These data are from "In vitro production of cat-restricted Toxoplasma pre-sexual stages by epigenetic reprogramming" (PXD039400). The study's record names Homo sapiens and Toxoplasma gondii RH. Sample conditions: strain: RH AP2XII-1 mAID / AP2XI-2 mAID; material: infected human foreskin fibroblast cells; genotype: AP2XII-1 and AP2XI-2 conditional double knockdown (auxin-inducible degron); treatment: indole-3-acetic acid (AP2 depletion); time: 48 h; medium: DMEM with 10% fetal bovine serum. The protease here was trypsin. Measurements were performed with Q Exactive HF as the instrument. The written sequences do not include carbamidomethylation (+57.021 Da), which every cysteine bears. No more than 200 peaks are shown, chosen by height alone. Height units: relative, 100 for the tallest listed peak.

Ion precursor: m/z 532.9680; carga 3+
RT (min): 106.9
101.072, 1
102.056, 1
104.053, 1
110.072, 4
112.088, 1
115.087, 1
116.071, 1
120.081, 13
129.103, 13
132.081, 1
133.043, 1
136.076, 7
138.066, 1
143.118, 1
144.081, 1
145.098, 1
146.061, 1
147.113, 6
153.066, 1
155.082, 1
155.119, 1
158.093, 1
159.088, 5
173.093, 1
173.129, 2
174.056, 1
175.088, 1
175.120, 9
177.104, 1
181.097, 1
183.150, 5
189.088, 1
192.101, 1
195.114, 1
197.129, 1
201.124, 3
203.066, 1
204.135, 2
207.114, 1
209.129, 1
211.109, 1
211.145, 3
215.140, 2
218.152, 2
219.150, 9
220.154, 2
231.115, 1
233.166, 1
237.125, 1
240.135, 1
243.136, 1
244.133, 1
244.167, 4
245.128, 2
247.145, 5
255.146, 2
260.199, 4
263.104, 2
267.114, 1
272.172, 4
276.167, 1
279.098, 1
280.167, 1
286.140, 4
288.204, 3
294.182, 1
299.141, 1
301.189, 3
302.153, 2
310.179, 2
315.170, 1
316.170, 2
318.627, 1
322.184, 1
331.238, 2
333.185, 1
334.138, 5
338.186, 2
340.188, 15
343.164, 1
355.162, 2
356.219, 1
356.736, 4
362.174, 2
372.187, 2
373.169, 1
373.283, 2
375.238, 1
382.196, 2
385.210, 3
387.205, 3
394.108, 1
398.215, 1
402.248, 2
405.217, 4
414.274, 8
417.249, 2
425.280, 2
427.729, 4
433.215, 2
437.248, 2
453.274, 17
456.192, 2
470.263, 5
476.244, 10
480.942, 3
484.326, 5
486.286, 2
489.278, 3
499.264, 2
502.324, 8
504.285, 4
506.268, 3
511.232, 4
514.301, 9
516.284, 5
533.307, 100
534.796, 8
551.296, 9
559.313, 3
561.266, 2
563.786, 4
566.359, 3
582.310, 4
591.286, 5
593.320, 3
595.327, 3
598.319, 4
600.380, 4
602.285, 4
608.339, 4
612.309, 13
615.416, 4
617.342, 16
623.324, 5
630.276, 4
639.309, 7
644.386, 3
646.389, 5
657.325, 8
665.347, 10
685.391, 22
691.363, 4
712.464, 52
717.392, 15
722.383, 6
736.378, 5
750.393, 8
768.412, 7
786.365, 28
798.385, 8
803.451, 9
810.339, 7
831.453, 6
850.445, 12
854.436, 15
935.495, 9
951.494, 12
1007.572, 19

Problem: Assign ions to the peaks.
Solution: 147.113 (y1), 260.199 (y2), 373.283 (y3), 502.324 (y4), 615.416 (y5), 712.464 (y6), 356.736 (y6^2), 480.942 (y12^3), 286.140 (b3), 657.325 (b6), 786.365 (b7), 639.309 (b6-H2O), 717.392 (b13-NH3^2), 129.103 (a2), 340.188 (internal PIE), 356.219 (internal IEL), 372.187 (internal DKQ), 453.274 (internal PIEL), 566.359 (internal PIELI), 101.072 (imm(Q)), 102.056 (imm(E))

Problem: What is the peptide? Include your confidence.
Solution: GVEDKQEVPIELIK [0.99]